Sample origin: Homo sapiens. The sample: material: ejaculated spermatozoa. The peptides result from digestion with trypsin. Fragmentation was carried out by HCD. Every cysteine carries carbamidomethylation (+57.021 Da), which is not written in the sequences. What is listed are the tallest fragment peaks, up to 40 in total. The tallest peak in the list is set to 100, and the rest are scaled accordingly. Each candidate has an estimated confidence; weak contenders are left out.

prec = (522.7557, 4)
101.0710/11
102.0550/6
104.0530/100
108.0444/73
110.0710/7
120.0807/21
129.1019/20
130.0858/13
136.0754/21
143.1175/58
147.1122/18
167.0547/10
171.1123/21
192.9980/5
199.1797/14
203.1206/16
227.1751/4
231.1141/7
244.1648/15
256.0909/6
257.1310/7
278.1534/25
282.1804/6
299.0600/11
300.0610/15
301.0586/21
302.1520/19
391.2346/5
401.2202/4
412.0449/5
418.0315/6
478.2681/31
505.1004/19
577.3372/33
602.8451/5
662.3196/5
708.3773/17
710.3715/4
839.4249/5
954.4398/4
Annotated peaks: 147.11: y(1)+, 278.15: y(2)+, 391.23: y(3)+, 478.27: y(4)+, 577.34: y(5)+, 708.38: y(6)+, 839.42: y(7)+, 954.44: y(8)+, 171.11: b(2)+, 302.15: b(3)+, 401.22: b(4)+, 129.10: y(1)-H2O+, 130.09: y(1)-NH3+, 143.12: a(2)+, 203.12: int MV-CO, 231.11: int MV, 101.07: imm Q, 104.05: imm M, 136.08: imm Y
Leading candidate: GLMVYANQVASDMMVSLMK, 0.99
Modifications: none
Chemical formula: C89H150N22O27S4
Monoisotopic mass: 2086.9924 Da
Share of listed intensity explained: 62%
Precursor neutral mass: 2086.994 Da
Residues whose order the peaks leave open: G1-L2, Y5-S11